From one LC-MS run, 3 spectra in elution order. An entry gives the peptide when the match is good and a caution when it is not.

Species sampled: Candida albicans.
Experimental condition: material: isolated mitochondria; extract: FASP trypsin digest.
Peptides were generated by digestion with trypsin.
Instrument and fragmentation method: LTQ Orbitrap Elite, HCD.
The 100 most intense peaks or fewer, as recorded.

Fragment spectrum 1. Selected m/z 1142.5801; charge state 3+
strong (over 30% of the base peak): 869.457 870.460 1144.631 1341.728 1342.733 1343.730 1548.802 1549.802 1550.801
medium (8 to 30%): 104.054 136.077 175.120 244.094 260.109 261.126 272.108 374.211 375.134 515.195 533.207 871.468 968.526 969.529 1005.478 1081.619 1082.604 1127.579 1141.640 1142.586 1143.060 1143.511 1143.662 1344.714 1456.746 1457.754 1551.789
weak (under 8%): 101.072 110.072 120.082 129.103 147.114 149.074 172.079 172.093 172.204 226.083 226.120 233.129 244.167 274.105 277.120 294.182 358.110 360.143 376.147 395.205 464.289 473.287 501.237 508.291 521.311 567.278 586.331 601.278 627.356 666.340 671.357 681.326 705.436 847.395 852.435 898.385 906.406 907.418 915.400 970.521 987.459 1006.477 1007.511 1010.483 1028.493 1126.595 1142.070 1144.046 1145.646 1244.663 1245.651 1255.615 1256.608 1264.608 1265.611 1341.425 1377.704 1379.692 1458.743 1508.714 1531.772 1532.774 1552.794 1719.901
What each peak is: no ion series assigned
Top candidate: no reliable match
Observed mass: 3424.718 Da

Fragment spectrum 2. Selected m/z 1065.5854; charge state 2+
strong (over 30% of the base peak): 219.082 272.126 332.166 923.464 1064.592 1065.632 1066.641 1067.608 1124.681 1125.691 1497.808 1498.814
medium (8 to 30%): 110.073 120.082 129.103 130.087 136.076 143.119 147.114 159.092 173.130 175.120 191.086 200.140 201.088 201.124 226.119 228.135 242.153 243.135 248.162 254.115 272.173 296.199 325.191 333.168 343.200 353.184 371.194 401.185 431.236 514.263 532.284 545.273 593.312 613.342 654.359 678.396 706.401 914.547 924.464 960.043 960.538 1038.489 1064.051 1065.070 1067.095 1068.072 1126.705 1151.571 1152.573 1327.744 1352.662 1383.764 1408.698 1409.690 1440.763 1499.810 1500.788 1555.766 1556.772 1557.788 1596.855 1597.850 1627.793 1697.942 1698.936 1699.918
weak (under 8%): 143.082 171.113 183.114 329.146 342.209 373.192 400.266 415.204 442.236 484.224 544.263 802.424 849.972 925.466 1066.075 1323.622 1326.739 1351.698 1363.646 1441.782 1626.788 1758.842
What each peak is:
ion	m/z
y1	175.120
y2	272.173
y3	400.266
y8	914.547
y10	1124.681
y12	1326.739
y13	1383.764
y14	1440.763
y15	1497.808
y16	1596.855
y17	1697.942
b2	219.082
b3	332.166
b4	431.236
b5	532.284
b9	802.424
b5-H2O	514.263
b6-H2O	613.342
a2	191.086
b3 13C	333.168
y10 13C	1125.691
y12 13C	1327.744
y15 13C	1498.814
y15 13C2	1499.810
y16 13C	1597.850
y17 13C	1698.936
Top candidate: SMIVTVGGGSDPLSSILNKPR picked at isotope +2
Estimated confidence: firm
Observed mass: 2129.156 Da (M+2 peak)

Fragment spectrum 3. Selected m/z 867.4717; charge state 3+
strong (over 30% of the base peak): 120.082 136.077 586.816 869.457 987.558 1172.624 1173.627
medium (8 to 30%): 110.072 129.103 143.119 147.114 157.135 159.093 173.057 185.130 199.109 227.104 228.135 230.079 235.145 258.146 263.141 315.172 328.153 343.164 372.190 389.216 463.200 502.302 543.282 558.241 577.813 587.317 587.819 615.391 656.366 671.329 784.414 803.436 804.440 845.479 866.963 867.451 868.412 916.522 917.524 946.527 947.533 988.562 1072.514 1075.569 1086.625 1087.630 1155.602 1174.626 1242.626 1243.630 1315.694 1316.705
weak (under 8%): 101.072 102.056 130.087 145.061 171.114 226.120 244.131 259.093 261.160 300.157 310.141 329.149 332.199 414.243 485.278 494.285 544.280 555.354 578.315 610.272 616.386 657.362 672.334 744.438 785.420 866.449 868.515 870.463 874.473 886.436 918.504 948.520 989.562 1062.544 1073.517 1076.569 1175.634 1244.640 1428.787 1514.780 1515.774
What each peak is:
ion	m/z
y1	147.114
y3	389.216
y4	502.302
y5	615.391
y6	744.438
y7	845.479
y8	946.527
y9	1075.569
y10	1172.624
y10++	586.816
y14	1514.780
b2	185.130
b3	300.157
b5	543.282
b6	656.366
b7	803.436
b8	916.522
b9	987.558
b9++	494.285
b10	1086.625
b13	1315.694
b14	1428.787
y1-H2O	129.103
y1-NH3	130.087
y2-NH3	258.146
y3-NH3	372.190
y4-NH3	485.278
y10-NH3	1155.602
y10-H2O++	577.813
b5-H2O++	263.141
b17-H2O++	869.457
a2	157.135
int(AV-CO)	143.119
int(N[Deamidated]G-CO)	145.061
int(AV)	171.114
int(N[Deamidated]G)	173.057
int(PE-CO)	199.109
int(PE)	227.104
int(LN)	228.135
int(N[Deamidated]GG)	230.079
int(DK)	244.131
int(IF)	261.160
int(PET-H2O)	310.141
int(PET)	328.153
int(VN[Deamidated]GG)	329.149
int(FLA)	332.199
int(AVN[Deamidated]G)	343.164
int(PETTE)	558.241
int(PETTEL)	671.329
Q immonium	101.072
E immonium	102.056
F immonium	120.082
y10-H2O++ 13C	578.315
y10++ 13C	587.317
y10++ 13C2	587.819
int(PETTEL) 13C	672.334
b7 13C	804.440
b8 13C	917.524
y8 13C	947.533
b9 13C	988.562
b9 13C2	989.562
y9 13C	1076.569
b10 13C	1087.630
y10 13C	1173.627
y10 13C2	1174.626
y10 13C3	1175.634
b13 13C	1316.705
y14 13C	1515.774
Top candidate: ALDKDIFLAVN[Deamidated]GGIPETTELLNQK
Estimated confidence: good
Precursor error: +7.2 ppm; Observed mass: 2599.393 Da